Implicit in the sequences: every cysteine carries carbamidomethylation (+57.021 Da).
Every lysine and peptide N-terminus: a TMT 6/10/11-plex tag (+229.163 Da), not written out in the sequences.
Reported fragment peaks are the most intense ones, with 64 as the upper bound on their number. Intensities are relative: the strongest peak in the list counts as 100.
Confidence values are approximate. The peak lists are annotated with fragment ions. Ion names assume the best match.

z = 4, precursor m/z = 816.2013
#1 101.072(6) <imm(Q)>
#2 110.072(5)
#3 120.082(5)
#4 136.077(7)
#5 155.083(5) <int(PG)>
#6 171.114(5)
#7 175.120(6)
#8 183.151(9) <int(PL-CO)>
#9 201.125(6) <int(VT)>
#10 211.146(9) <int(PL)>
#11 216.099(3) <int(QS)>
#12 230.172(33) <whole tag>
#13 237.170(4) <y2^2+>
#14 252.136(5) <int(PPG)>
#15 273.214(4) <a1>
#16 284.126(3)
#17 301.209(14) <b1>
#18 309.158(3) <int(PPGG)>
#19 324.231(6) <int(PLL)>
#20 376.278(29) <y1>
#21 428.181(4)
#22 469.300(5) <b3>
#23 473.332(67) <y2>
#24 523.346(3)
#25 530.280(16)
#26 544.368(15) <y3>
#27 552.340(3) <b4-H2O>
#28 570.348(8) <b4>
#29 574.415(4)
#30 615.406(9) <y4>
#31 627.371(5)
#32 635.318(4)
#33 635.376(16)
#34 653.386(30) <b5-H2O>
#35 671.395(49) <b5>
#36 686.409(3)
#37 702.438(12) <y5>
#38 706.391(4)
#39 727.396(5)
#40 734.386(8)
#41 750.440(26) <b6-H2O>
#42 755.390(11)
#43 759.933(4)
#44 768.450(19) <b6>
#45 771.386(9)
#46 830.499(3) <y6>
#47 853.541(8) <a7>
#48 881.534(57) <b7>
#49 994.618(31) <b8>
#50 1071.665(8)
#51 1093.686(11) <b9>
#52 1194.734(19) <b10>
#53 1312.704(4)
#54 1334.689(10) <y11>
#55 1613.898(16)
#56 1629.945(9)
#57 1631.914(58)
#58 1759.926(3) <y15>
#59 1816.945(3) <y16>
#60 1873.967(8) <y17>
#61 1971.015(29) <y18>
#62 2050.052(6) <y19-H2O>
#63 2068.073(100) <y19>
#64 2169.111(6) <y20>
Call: APATTPLLVTPPGGPTQVPEGAQQSAAPK and a sodium ion in place of a proton (+21.982 Da), position not fixed by the fragments
How sure: good
Source protein: Hypothetical membrane associated protein (H16_A2637, Q0K8F2) | Protein positions: 156-184 | Organism: Cupriavidus necator

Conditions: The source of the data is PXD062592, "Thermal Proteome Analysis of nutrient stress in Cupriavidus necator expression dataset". The material is from Cupriavidus necator H16. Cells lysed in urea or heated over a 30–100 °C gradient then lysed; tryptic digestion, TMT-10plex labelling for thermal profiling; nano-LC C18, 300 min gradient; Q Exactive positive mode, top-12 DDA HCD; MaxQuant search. Experimental condition: strain: H16; material: cells. enzyme=trypsin. MS instrument: Q Exactive. These are deconvoluted peaks, so an ion of higher charge, the precursor included, can appear at its 1+ m/z.